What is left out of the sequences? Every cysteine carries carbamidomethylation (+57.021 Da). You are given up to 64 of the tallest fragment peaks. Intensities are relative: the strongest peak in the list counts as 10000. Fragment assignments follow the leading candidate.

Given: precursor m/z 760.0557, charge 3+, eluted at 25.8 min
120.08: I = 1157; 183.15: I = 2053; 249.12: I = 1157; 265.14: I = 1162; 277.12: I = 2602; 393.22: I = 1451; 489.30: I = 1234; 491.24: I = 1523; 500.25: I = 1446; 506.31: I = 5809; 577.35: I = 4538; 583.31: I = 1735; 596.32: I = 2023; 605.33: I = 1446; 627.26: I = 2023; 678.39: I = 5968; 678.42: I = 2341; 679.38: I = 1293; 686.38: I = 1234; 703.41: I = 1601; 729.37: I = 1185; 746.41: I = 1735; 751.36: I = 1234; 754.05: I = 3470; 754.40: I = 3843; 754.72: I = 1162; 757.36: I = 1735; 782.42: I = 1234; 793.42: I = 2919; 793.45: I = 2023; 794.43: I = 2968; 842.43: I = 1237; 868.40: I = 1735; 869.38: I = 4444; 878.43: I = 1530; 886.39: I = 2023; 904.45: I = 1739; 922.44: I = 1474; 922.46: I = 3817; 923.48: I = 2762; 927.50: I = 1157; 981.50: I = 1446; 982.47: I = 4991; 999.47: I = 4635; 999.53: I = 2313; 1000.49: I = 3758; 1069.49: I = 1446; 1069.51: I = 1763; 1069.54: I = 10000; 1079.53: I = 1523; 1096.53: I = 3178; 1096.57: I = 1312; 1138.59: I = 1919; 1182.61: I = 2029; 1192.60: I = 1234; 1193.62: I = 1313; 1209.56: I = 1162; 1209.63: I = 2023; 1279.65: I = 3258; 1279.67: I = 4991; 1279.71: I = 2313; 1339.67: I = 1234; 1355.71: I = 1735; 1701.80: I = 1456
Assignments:
  1069.54 y(9)
  678.39 y(6)
  506.31 y(4)
  982.47 b(9)-NH3
  1279.67 y(11)
  999.47 b(9)
  577.35 y(5)
  869.38 b(8)-NH3
  922.46 y(8)
  754.05 parent-H2O^3
  1096.53 b(10)
  793.42 y(7)
  1182.61 y(10)
  596.32 b(11)-H2O^2
  627.26 b(6)-NH3
  886.39 b(8)
  1209.63 b(11)
  904.45 y(8)-H2O
  757.36 b(7)
  868.40 b(8)-H2O
  878.43 b(16)-NH3^2
  491.24 b(9)-H2O^2
  1079.53 b(10)-NH3
  1701.80 b(15)
  393.22 y(3)
  500.25 b(9)^2
  1192.60 b(11)-NH3
  1339.67 b(12)-NH3
  120.08 imm. F
Putative peptide: QAGYSHIELPIFEDTALFAR
Confidence: very high
PTMs: none
Monoisotopic mass: 2277.1430 Da
Precursor error: +1.0 ppm
Intensity explained: 58%
Backbone bonds with an ion: 11 of 19
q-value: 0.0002
Neutral mass: 2277.145 Da
Order not shown by the fragments: Q1-I7, F18-R20

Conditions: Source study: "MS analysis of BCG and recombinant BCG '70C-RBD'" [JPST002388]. The sample: organism: Mycobacterium bovis BCG; medium: Sauton medium; extract: SDS-PAGE gel band, in-gel trypsin digest. Enzyme used for proteolysis: trypsin. The experiment used TripleTOF 5600 as its mass spectrometer.